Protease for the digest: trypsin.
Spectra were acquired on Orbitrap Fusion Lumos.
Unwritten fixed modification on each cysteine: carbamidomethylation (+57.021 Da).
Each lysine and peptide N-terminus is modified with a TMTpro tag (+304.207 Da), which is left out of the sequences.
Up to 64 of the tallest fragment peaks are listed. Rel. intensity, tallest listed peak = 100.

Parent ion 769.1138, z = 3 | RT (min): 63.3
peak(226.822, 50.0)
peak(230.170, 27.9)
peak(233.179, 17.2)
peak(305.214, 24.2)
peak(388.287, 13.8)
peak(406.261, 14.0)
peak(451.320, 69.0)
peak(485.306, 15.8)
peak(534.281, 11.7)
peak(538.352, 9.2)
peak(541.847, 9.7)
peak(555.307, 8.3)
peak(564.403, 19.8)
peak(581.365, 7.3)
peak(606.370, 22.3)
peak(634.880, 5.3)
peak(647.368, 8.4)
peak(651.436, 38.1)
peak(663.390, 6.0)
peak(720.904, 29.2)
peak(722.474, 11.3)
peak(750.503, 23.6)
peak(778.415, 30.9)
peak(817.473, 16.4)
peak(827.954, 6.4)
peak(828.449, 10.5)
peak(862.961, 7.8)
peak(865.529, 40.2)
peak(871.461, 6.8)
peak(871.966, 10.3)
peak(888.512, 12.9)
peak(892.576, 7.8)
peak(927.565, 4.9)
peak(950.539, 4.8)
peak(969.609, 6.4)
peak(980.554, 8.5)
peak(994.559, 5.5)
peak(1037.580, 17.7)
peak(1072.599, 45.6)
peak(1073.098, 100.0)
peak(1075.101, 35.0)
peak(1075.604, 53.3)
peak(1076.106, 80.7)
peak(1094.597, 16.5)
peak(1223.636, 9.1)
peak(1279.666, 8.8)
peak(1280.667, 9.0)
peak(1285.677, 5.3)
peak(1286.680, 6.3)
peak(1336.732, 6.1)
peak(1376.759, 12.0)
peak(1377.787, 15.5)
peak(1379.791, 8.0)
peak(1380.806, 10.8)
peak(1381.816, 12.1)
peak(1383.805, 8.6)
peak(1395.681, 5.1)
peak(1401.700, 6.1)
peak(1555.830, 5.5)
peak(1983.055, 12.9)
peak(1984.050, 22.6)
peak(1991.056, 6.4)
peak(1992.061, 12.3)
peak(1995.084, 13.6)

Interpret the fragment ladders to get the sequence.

Taking the precursor at m/z 769.1138 with its charge of 3+, we get a neutral mass of 2304.320 Da.

The y ions, taken from the C-terminus, build up from water plus a proton (19.018):
y1 451.320: +432.302 = K(+304.21)
y2 564.403: +113.083 = L/I
y3 651.436: +87.033 = S
y4 750.503: +99.067 = V
y5 865.529: +115.026 = D
y6 980.554: +115.025 = possibly D
y7 1037.580: +57.026 = G
y8 1094.597: +57.017 = G
y9 1223.636: +129.039 = E
y10 1336.732: +113.096 = L/I
Going from the last y ion to the whole peptide (MH+): 968.59 = a gap of unknown composition

b ions read from the N-terminal end; the starting point is a proton (1.007):
b1 406.261: +405.254 = T with the terminal +304.21
b3 969.609: +563.348 = possibly K(+304.21) + M
b? 1555.830: +586.221 = a gap of unknown composition

These singly charged ions give only part of the sequence: T<gap 563.348>LEGG<gap 115.025>DVSLK. I and L are not distinguished.

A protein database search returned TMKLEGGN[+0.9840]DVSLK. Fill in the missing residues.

563.348 = MK[+304.2071] (calculated 563.343)
115.025 = N[+0.9840] (calculated 115.027)
Its calculated mass is 2304.318 Da, and the precursor gives 2304.320.

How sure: 99%
Peak assignments:
y1: 451.320
y5: 865.529
y3: 651.436
b9^2+: 778.415
b8^2+: 720.904
cleaved tag: 305.214
y4: 750.503
b5^2+: 606.370
y2: 564.403
y7: 1037.580
y8: 1094.597
b3^2+: 485.306
b1: 406.261
b10^2+ iso1: 828.449
b11^2+ iso1: 871.966
b4^2+: 541.847
y9: 1223.636
y6: 980.554
b11-NH3^2+: 862.961
b11^2+: 871.461
b10^2+: 827.954
b3: 969.609
y10: 1336.732
b7^2+: 663.390
b9: 1555.830
b6^2+: 634.880
y12^2+: 950.539